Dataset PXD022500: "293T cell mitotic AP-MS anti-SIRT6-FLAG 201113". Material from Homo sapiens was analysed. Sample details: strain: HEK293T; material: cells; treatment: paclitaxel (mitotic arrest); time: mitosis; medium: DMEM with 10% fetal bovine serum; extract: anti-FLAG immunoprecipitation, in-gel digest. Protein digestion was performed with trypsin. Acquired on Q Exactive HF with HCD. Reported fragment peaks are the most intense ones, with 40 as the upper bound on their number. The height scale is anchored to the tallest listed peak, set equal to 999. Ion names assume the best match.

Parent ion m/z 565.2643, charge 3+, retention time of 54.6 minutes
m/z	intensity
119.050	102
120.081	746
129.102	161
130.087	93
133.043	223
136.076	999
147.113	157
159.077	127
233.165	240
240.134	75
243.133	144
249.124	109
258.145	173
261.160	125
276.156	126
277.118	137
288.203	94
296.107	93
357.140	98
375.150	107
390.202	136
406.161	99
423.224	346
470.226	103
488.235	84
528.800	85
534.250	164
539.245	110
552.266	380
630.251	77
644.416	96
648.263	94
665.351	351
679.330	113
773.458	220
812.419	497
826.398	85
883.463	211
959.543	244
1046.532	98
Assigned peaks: 120.08 immonium F, 129.10 y1-H2O+, 130.09 y1-NH3+, 133.04 immonium C(cam), 136.08 immonium Y, 147.11 y1+, 159.08 b2+, 233.17 int(FI-CO), 243.13 int(IE), 249.12 int(EF-CO), 258.15 y2-H2O+, 261.16 int(FI), 276.16 y2+, 277.12 int(EF), 357.14 b4-H2O+, 375.15 b4+, 390.20 int(FIE), 406.16 int(EFE), 423.22 y3+, 470.23 b5-H2O+, 488.24 b5+, 552.27 y4+, 630.25 b6-H2O+, 648.26 b6+, 665.35 y5+, 812.42 y6+, 883.46 y7+
Candidate: TGESLC(cam)YAFIEFEK
Probability correct: 99%
Runners-up: none
Calculated mass: 1692.7705 Da
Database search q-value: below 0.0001
Source protein: Peptidyl-prolyl cis-trans isomerase-like 4 (PPIL4, Q8WUA2)
Protein positions: 277-290
Stretches of unproven order: T1-G2, E3-S4